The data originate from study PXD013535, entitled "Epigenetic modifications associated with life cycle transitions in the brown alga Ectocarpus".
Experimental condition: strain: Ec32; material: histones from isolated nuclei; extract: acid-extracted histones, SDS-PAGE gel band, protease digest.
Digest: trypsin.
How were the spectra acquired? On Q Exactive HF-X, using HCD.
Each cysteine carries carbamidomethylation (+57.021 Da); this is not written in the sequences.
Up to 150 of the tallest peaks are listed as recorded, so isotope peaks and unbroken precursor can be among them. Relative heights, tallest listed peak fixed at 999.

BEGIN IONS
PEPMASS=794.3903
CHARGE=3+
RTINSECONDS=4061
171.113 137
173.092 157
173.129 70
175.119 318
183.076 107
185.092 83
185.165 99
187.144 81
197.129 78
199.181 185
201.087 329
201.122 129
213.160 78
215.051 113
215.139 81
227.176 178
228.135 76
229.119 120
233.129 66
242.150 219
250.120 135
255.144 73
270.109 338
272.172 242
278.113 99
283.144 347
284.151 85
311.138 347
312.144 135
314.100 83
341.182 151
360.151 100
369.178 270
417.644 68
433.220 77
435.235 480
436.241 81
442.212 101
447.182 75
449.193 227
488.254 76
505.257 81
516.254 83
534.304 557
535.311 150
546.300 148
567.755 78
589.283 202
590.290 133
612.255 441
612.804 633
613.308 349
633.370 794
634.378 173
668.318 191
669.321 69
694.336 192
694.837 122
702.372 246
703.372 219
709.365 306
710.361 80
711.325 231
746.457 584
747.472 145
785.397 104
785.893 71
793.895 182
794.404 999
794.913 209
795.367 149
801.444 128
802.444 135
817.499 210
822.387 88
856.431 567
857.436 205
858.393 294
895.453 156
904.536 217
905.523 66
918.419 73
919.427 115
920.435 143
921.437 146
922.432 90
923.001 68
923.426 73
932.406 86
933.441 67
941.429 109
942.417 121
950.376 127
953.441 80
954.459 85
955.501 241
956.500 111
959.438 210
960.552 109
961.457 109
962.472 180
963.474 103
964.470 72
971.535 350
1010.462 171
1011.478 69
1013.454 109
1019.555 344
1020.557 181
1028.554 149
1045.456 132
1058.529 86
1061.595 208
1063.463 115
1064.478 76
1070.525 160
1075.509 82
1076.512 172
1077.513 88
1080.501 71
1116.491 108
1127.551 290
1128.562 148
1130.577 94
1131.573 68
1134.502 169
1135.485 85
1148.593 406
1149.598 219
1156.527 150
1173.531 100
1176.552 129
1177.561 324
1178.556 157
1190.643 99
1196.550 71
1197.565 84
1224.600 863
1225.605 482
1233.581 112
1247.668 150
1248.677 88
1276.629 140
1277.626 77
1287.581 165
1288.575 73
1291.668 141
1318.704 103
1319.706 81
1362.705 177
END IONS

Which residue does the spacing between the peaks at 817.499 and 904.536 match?
Gap of 87.037 observed, consistent with residue mass 87.032 for serine (S).

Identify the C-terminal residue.
Arginine, symbol R.

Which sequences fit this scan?
GSSGASSSSGQGLAVEDSALVVYPR
Probability correct: 0.99

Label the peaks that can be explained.
mz,ion
175.119,y1
242.150,internal GLA
255.144,y2-NH3
272.172,y2
360.151,b5
435.235,y3
436.241,y3 M+1
447.182,b6
534.304,y4
535.311,y4 M+1
633.370,y5
634.378,y5 M+1
746.457,y6
817.499,y7
904.536,y8
950.376,b12
1019.555,y9
1020.557,y9 M+1
1045.456,b13-H2O
1063.463,b13
1116.491,b14-H2O
1130.577,y10-H2O
1131.573,y10-H2O M+1
1134.502,b14
1148.593,y10
1149.598,y10 M+1
1233.581,b15
1247.668,y11
1248.677,y11 M+1
1318.704,y12
1319.706,y12 M+1

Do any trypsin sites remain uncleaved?
Zero.